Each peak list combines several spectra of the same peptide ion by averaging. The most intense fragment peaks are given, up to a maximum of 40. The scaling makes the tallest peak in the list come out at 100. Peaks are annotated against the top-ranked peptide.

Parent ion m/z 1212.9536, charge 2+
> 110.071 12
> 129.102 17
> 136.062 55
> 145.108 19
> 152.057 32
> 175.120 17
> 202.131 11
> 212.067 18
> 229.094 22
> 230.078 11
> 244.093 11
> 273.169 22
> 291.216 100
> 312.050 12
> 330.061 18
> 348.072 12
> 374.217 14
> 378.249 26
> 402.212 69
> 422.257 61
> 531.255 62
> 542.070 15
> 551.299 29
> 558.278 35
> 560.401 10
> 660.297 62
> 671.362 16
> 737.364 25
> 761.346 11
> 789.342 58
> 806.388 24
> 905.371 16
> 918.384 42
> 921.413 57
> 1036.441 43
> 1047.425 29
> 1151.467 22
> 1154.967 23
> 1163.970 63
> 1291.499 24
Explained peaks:
291.216 → y1 +K[+144.1021]
422.257 → y2 +M
551.299 → y3 +E
737.364 → y5 +GE
202.131 → b1 +[+144.1021]-G
273.169 → b2 +A
402.212 → b3 +E
531.255 → b4 +E
660.297 → b5 +E
789.342 → b6 +E
918.384 → b7 +E
1047.425 → b8 +E
1291.499 → b10 +ED
806.388 → y6-H3PO4
921.413 → y7-H3PO4
1036.441 → y8-H3PO4
1151.467 → y9-H3PO4
374.217 → a3
761.346 → a6
1163.970 → parent-H3PO4(2+)
145.108 → intact tag
Putative peptide: [+144.1021]-GAEEEEEEEDDDS[+79.9663]GEEMK[+144.1021]
Confidence in the match: 99%
Chemical formula: C86[13C]6H142N21[15N]2O49PS | Monoisotopic mass: 2423.8927 Da | Order taken from the database: E9-D10, D11-S13, G14-E15

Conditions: The sample under study is from Plasmodium falciparum. Fragmentation type: HCD.